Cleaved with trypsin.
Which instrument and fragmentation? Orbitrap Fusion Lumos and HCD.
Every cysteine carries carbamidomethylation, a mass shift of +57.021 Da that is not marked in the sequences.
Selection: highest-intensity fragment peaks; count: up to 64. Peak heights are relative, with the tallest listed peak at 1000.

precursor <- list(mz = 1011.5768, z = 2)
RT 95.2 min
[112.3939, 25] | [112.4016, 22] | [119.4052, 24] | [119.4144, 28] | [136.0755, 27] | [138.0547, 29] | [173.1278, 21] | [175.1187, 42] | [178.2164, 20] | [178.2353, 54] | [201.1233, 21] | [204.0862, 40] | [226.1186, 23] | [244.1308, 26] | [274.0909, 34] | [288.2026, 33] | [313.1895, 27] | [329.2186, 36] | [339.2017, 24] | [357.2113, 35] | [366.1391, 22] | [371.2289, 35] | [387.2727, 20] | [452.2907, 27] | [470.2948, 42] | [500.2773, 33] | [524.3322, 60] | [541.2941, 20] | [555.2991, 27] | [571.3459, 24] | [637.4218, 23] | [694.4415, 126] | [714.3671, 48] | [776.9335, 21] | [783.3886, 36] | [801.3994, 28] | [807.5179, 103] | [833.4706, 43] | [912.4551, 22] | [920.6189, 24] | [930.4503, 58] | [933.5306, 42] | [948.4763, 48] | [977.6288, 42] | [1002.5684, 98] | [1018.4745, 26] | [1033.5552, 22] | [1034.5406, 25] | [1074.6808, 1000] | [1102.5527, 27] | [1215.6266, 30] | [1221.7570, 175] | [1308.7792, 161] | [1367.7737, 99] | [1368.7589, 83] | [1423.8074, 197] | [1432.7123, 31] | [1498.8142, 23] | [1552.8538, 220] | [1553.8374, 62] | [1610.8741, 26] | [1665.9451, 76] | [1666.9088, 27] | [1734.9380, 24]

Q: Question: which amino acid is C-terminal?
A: Arginine, written R.

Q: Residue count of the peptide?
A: It contains 19 residues.

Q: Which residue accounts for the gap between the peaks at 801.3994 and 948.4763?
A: The gap amounts to 147.0769; the matching residue is phenylalanine (F) at residue mass 147.0684.

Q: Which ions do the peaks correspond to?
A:
ion	m/z
y1 +R	175.1187
y2 +L	288.2026
y3 +V	387.2727
y4 +H	524.3322
y5 +L	637.4218
y6 +G	694.4415
y7 +L	807.5179
y8 +L	920.6189
y9 +G	977.6288
y10 +P	1074.6808
y11 +F	1221.7570
y12 +S	1308.7792
y13 +D	1423.8074
y14 +E	1552.8538
y14^2+	776.9335
y15 +L	1665.9451
y15^2+	833.4706
y17^2+ +SL	933.5306
b3 +VGS	244.1308
b4 +L	357.2113
b5 +L	470.2948
b7 +ED	714.3671
b8 +S	801.3994
b9 +F	948.4763
b11 +PG	1102.5527
b12 +L	1215.6266
b15 +LGL	1498.8142
b17 +HV	1734.9380
b3-18	226.1186
b4-18	339.2017
b5-18	452.2907
b8-18	783.3886
b9-18	930.4503
a4	329.2186
precursor-18^2+	1002.5684
internal SL-28	173.1278
internal SL	201.1233
internal GSLL	371.2289

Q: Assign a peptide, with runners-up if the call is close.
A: VGSLLEDSFPGLLGLHVLR, 99%

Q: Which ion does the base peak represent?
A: The peak at m/z 1074.6808 comes from y10, that is, the last 10 residues (PGLLGLHVLR), charge 1+.